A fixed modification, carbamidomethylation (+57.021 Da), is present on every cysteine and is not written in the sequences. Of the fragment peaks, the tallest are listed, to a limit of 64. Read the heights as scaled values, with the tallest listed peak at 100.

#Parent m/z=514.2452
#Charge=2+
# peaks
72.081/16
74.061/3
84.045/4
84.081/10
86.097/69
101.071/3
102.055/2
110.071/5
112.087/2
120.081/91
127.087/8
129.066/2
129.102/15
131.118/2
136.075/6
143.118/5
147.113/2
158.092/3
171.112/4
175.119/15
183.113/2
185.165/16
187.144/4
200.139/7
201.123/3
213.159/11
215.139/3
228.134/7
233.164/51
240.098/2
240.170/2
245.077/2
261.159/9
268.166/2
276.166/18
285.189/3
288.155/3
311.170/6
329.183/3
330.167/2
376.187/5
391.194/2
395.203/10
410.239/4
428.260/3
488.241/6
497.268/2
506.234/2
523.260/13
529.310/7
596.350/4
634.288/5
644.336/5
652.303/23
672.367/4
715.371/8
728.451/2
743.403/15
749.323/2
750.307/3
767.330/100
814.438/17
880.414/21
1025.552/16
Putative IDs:
#1 FLDEQGYR | very strong, 99%
Mods: none
Formula: C46H66N12O15
Calculated mass: 1026.4771 Da
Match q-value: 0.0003
Observed mass: 1026.476 Da
Order taken from the database: G6-Y7
Annotation: 84.045: imm E-H2O, 86.097: imm L/I, 101.071: imm Q, 102.055: imm E, 112.087: imm R-NH3, 120.081: imm F, 136.075: imm Y, 158.092: y(1)-NH3, 175.119: y(1), 233.164: a(2), 245.077: internal DE, 261.159: b(2), 376.187: b(3), 395.203: y(3), 506.234: y(4)-NH3, 523.260: y(4), 634.288: y(5)-H2O, 652.303: y(5), 749.323: y(6)-H2O, 750.307: y(6)-NH3, 767.330: y(6), 880.414: y(7)

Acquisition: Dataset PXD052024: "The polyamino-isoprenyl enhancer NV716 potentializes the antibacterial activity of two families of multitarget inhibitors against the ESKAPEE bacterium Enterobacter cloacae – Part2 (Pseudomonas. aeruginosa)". The sample derives from Pseudomonas aeruginosa BWHPSA046. Sample details: strain: PAO1; material: total cell lysate; extract: streptavidin enrichment of desthiobiotin-clicked proteins. Protein digestion was performed with trypsin. MS/MS acquired on Q Exactive Plus. Fragment peaks have been charge-reduced to 1+ wherever their charge could be determined.